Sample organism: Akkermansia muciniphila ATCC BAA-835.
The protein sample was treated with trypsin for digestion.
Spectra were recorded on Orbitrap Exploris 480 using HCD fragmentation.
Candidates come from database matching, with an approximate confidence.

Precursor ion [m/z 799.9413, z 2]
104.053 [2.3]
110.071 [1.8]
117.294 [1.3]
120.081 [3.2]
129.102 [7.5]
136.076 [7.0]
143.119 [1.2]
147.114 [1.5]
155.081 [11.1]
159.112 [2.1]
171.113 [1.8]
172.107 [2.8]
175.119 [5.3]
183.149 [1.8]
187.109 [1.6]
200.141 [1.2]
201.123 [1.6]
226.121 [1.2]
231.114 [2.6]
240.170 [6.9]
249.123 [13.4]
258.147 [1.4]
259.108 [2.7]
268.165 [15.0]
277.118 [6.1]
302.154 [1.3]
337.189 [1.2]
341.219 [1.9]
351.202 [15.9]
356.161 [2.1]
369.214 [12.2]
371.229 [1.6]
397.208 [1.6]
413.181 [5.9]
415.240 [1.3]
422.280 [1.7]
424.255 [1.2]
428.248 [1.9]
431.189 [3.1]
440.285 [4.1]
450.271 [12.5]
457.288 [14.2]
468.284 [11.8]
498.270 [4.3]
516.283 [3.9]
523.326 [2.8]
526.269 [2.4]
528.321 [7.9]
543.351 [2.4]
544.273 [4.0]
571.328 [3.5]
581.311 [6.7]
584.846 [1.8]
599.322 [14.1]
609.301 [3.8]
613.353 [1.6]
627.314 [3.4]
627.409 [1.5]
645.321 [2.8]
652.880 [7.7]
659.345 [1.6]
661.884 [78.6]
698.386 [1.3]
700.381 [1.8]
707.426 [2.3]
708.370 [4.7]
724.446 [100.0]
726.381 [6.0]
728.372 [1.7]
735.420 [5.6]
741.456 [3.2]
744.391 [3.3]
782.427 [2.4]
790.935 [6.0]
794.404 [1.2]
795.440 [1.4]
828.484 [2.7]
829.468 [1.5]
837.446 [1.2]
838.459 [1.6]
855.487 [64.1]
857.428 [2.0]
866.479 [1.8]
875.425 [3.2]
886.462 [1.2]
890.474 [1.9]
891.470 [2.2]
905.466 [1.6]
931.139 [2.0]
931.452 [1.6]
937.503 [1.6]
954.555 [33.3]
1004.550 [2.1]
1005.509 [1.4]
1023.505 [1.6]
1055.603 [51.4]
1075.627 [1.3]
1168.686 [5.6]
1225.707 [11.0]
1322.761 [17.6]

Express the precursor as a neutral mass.
1597.868 Da, from (m/z − 1.00728) × 2.

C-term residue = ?
Arginine, written R.

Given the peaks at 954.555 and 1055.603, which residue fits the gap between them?
Peak-to-peak difference 101.048; matches threonine (T), residue mass 101.048.

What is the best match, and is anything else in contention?
#1 EFPGLTVMPVAPGKR (99%)

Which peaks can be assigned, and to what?
y1 (175.119), y4 (457.288), y5 (528.321), y7 (724.446), y8 (855.487), y8(2+) (428.248), y9 (954.555), y10 (1055.603), y11 (1168.686), y11(2+) (584.846), y12 (1225.707), y12(2+) (613.353), y13 (1322.761), y13(2+) (661.884), y14(2+) (735.420), b2 (277.118), b4 (431.189), b5 (544.273), b6 (645.321), b7 (744.391), b8 (875.425), y7-NH3 (707.426), y8-NH3 (838.459), y13-H2O(2+) (652.880), b2-H2O (259.108), b3-H2O (356.161), b4-H2O (413.181), b5-H2O (526.269), b6-H2O (627.314), b7-H2O (726.381), b8-H2O (857.428), a2 (249.123), a5 (516.283), prec-H2O(2+) (790.935), int GL-CO (143.119), int PG (155.081), int GL (171.113), int TV (201.123), int APG (226.121), int VM (231.114), int PGL (268.165), int PGLT (369.214), int GLTV (371.229), int PGLTV (468.284), int PGLTVM (599.322), imm(M) (104.053), imm(F) (120.081)

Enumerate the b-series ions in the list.
b2, b4, b5, b6, b7 and b8.

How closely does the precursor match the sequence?
Calc. m/z 799.9398, error +1.9 ppm.

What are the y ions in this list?
y1, y4, y5, y7, y8, y9, y10, y11, y12, y13 and y14.

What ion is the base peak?
You are looking at y7 at m/z 724.446, which corresponds to the last 7 residues (PVAPGKR), charge 1+.